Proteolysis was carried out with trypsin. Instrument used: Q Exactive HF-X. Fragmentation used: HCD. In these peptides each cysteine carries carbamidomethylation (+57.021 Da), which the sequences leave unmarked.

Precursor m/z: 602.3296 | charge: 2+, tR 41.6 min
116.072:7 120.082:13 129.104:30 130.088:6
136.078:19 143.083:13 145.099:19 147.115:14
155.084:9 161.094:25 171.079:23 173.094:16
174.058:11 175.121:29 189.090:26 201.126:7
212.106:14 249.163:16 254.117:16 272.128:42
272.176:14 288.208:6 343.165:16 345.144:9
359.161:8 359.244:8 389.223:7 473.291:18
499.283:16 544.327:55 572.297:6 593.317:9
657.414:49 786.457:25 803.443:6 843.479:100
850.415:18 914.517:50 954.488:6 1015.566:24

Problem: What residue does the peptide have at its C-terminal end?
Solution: The residue is arginine (R).

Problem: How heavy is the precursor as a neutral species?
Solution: (m/z − 1.00728) × 2 = 1202.645 Da.

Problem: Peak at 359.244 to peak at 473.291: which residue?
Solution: A residue mass of 114.043, that of asparagine (N), matches the observed gap of 114.047.

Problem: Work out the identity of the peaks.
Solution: 145.10 int. TA-CO, 155.08 int. TA-H2O, 161.09 a2, 171.08 b2-H2O, 173.09 int. TA, 175.12 y1, 189.09 b2, 272.13 b3-H2O, 288.21 y2, 343.17 b4-H2O, 359.16 int. TAGE, 359.24 y3, 473.29 y4, 499.28 y10-H2O^2, 544.33 y5, 593.32 precursor-H2O^2, 657.41 y6, 786.46 y7, 843.48 y8, 914.52 y9, 1015.57 y10

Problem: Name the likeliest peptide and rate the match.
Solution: TSTAGEIANAIR
Posterior probability: 99%
Lower-ranked matches: none

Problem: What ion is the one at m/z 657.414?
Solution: At m/z 657.414 the ion is y6, which denotes the last 6 residues (IANAIR), charge 1+.

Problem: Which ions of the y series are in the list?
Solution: y1, y2, y3, y4, y5, y6, y7, y8, y9 and y10.

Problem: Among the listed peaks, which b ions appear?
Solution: b2.

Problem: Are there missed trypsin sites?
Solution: Zero missed sites.